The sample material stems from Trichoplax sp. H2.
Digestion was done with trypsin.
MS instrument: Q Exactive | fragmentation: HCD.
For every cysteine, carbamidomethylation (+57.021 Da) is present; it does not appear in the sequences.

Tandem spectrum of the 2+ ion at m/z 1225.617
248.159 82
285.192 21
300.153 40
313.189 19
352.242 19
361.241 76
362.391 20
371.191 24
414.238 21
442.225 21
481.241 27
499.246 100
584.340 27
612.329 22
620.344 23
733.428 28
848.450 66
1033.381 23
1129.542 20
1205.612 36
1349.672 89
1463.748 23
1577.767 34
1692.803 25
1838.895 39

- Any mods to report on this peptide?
  No modification to report.

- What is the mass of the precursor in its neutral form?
  The m/z less the proton mass (1.00728), all multiplied by 2, is 2449.219 Da.

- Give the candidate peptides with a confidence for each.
  DAIAAGIFNDLGSGSNVDLCVITK
Certainty: 0.99

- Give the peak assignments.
  248.16 -> y2, 361.24 -> y3, 620.34 -> y5, 733.43 -> y6, 848.45 -> y7, 1205.61 -> y11, 1349.67 -> y13, 1577.77 -> y15, 1838.90 -> y17, 300.15 -> b3, 371.19 -> b4, 442.23 -> b5, 499.25 -> b6, 612.33 -> b7, 481.24 -> b6-18, 584.34 -> a7